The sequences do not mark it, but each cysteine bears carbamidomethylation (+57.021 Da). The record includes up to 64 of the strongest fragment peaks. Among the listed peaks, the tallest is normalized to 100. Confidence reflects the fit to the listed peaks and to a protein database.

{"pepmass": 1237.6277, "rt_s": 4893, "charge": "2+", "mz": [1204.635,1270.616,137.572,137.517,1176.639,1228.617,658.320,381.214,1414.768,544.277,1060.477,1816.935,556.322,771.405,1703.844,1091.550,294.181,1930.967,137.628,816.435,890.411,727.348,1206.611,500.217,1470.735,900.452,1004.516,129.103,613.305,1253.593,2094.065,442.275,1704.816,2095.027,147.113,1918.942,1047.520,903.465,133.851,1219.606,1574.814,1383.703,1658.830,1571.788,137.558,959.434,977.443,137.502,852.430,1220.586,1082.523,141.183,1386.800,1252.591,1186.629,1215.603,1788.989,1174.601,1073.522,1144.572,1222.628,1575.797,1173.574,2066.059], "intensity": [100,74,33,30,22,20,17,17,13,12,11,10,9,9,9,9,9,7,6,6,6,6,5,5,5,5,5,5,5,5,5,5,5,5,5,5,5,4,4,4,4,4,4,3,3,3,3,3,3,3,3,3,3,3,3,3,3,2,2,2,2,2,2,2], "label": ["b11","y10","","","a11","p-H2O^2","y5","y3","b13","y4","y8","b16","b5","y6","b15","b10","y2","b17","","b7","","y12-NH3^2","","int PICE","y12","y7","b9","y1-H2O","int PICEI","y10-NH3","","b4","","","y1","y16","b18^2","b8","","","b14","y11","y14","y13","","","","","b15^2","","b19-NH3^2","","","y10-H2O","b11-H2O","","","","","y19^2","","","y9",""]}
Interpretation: VSVRNPYSTSIPICEINYSFK, 0.99
Modifications: only the fixed ones | Theoretical neutral mass: 2473.2311 Da | Mass error: +3.9 ppm | Explained intensity: 76% | Backbone bonds with an ion: 17 of 20 | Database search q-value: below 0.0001 | Measured neutral mass: 2473.241 Da | Residues whose order the peaks leave open: V1-S2, V3-R4, P6-Y7

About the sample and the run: Experimental condition: material: tempeh; extract: SDS lysate, S-Trap tryptic peptides. The proteins were cleaved with trypsin. Acquisition details: instrument Orbitrap Exploris 480, fragmentation HCD.